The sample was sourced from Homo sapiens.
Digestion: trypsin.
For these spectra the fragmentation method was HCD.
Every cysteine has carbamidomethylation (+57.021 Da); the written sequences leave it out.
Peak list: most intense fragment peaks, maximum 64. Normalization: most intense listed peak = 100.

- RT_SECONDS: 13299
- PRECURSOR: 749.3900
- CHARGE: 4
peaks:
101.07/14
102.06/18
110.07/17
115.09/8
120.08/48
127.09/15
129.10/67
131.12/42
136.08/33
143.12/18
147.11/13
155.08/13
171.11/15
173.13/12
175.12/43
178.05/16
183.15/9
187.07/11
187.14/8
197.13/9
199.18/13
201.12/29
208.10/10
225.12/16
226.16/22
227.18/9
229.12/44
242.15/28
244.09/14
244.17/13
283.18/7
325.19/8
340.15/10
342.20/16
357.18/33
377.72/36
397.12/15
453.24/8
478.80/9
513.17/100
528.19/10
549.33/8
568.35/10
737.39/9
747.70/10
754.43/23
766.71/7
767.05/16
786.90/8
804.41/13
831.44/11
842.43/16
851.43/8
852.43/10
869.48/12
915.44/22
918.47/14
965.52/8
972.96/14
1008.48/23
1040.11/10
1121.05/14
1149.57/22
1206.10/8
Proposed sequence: LQDLLLGPKADEQTTCEVLDYFLRR via the M+1 peak
Estimated probability: 90%
Competing matches: none in contention
Modifications: only the fixed ones | Chemical formula: C132H213N35O42S | Bond coverage: 12 of 24 | Source protein: Integrator complex subunit 1 (INTS1, Q8N201) | Species: Homo sapiens | Neutral mass: 2993.531 Da (M+1 peak) | Residues whose order the peaks leave open: L1-Q2, P8-K9, E12-Q13, T14-L19, Y21-R24
Annotated peaks:
  101.07 immonium Q
  102.06 immonium E
  120.08 immonium F
  136.08 immonium Y
  175.12 y1
  225.12 b2-NH3
  242.15 b2
  283.18 int GPK
  340.15 b3-NH3
  342.20 int DLL
  357.18 b3
  377.72 y5++
  453.24 b4-NH3
  747.70 y18+++
  754.43 y5
  766.71 y19+++
  767.05 y19+++ 13C
  786.90 y12++
  804.41 y20+++
  852.43 y6-NH3
  869.48 y6
  915.44 y14++
  965.52 y7-NH3
  972.96 y15++
  1008.48 y16++
  1121.05 y18++
  1149.57 y19++
  1206.10 y20++